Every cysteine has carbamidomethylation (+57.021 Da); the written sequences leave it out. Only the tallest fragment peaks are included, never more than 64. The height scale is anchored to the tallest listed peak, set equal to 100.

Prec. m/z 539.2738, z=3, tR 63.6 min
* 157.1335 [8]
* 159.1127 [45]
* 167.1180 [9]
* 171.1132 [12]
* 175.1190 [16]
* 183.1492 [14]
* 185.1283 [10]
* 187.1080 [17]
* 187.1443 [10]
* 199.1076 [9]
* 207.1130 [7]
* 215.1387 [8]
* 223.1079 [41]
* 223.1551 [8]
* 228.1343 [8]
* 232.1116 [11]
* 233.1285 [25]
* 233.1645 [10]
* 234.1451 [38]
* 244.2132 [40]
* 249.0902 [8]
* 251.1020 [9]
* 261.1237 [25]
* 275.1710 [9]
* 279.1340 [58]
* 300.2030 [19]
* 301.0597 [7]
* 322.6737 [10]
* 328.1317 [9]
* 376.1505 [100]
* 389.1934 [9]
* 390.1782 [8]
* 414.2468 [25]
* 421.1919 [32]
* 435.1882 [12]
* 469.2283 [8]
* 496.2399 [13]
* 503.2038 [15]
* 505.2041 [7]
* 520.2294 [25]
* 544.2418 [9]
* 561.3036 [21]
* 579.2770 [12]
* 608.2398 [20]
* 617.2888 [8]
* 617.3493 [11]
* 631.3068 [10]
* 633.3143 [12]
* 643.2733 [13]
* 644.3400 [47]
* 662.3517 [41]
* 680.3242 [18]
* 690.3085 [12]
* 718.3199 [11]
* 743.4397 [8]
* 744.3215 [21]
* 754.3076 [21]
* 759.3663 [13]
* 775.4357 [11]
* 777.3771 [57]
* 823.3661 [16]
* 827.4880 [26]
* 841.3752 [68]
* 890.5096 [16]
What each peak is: {"y2 +SK": 234.1451, "y4 +FD": 496.2399, "y5 +M(+15.99)": 643.2733, "y6 +T": 744.3215, "y7 +P": 841.3752, "y7^2": 421.1919, "b5": 561.3036, "b6 +T": 662.3517, "b7 +L": 775.4357, "y5-CH4SO": 579.2770, "y6-CH4SO": 680.3242, "y7-CH4SO": 777.3771, "y7-H2O": 823.3661, "y7-CH4SO^2": 389.1934, "b4-NH3^2": 199.1076, "b6-H2O": 644.3400, "b6-H2O^2": 322.6737, "DAFT internal": 435.1882, "PTM(+15.99)FD internal": 608.2398}
Peptide: KVDAFTLPTM(+15.99)FDSK
Reliability: firm
Modifications: oxidation on M10
Chemical formula: C73H114N16O23S
Theoretical neutral mass: 1614.7963 Da
Mass error: +2.0 ppm
Explained intensity: 37%
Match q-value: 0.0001
Protein match: Ras guanine nucleotide exchange factor, putative (EHI_070760, C4M5T3)
Protein positions: 472-485
Observed mass: 1614.800 Da

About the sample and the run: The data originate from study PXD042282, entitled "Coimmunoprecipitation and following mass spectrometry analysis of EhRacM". Sample: Entamoeba histolytica HM-1:IMSS. Experimental condition: strain: HM-1:IMSS; material: trophozoites; genotype: HA-EhRacM overexpression; treatment: DSP crosslinking; medium: BIS medium; extract: anti-HA co-immunoprecipitation eluate. The protease used was trypsin. Instrument: Orbitrap Fusion Lumos.